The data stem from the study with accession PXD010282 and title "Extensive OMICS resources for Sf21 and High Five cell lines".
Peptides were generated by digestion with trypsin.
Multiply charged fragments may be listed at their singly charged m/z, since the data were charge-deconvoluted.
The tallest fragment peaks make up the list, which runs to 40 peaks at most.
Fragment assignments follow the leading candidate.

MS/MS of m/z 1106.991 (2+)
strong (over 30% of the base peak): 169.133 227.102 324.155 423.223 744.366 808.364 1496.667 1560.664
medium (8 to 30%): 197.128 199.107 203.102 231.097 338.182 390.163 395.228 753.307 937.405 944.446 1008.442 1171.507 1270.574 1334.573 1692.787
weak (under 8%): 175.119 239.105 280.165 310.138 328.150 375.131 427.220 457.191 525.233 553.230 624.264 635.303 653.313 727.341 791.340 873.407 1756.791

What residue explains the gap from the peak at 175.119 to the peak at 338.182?
The distance between the peaks is 163.063, which fits the residue mass of tyrosine (Y), 163.063.

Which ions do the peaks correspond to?
y1+ +R	175.119
y2+ +Y	338.182
y6+	808.364
y7+ +E	937.405
y8+ +A	1008.442
y9+ +Y	1171.507
y10+ +Y	1334.573
y12+ +PE	1560.664
y14+ +PV	1756.791
b2+ +TE	231.097
b3+ +P	328.150
b4+ +E	457.191
b6+ +PV	653.313
y6-CH4SO+	744.366
y6-NH3+	791.340
y7-CH4SO+	873.407
y8-CH4SO+	944.446
y10-CH4SO+	1270.574
y12-CH4SO+	1496.667
y14-CH4SO+	1692.787
b3-H2O+	310.138
b6-H2O+	635.303
a2+	203.102
int. PEP	324.155
int. PEY	390.163
int. PEPV	423.223
int. PEYY	553.230
int. PEYYA	624.264
int. PEYYAE	753.307

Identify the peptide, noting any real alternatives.
- TEPEPVPEYYAEPPM[Oxidation]EYR (high)

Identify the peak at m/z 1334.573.
The peak at m/z 1334.573 is y10+: the last 10 residues (YYAEPPMEYR), charge 1+.